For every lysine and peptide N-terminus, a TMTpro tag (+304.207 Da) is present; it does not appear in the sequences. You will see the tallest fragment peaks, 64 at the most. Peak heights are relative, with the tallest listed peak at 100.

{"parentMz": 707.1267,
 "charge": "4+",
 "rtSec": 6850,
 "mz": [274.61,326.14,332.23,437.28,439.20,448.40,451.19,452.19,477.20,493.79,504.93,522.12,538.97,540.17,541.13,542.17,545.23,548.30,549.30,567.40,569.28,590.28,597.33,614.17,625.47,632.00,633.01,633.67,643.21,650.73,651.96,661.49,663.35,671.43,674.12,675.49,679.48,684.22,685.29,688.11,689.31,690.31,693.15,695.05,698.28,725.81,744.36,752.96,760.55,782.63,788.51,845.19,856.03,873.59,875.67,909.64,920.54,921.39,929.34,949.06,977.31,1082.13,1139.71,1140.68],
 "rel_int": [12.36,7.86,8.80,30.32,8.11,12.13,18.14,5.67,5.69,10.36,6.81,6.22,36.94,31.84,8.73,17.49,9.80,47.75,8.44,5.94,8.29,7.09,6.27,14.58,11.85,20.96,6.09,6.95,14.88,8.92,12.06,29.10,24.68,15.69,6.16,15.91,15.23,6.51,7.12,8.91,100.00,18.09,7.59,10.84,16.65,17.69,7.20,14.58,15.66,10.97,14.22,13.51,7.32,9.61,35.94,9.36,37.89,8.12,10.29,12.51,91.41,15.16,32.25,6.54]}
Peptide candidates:
1) EYFGQFGEIEAIELPIDPK, carrying a sodium ion in place of a proton (+21.982 Da) at an undetermined site, 90%
Source protein: Heterogeneous nuclear ribonucleoprotein A/B (Hnrnpab, Q99020)
Species: Mus musculus
Fragment assignments:
m/z 274.61: y2^2+
m/z 332.23: y3^2+
m/z 437.28: y5^2+
m/z 451.19: y1
m/z 452.19: y1 isotope
m/z 493.79: y6^2+
m/z 538.97: b6^2+
m/z 548.30: y2
m/z 549.30: y2 isotope
m/z 569.28: a2 or y7^2+
m/z 597.33: b2
m/z 661.49: y9^2+
m/z 663.35: y3
m/z 679.48: b9-18^2+
m/z 725.81: y10^2+
m/z 744.36: b3
m/z 752.96: b10^2+
m/z 782.63: y11^2+
m/z 788.51: b11^2+
m/z 845.19: b12^2+
m/z 873.59: y5
m/z 875.67: y13^2+
m/z 920.54: b13^2+
m/z 929.34: b5
m/z 949.06: y14^2+
m/z 977.31: b14^2+
m/z 1082.13: b16^2+
m/z 1139.71: b17^2+

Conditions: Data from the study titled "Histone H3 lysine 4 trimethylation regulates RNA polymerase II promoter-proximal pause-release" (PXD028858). Source organism: Mus musculus. The sample: strain: E14 embryonic stem cells, DPY30-mAID; material: cells; extract: immunoprecipitate; mixed conditions: vehicle (DMSO) 0 h and auxin 8 h; anti-RNA polymerase II and IgG control pull-downs. Enzymatic digestion was performed using trypsin. The spectra come from Orbitrap Fusion Lumos, and fragmentation was by CID. MS2 resolution: low (0.5 m/z tolerance).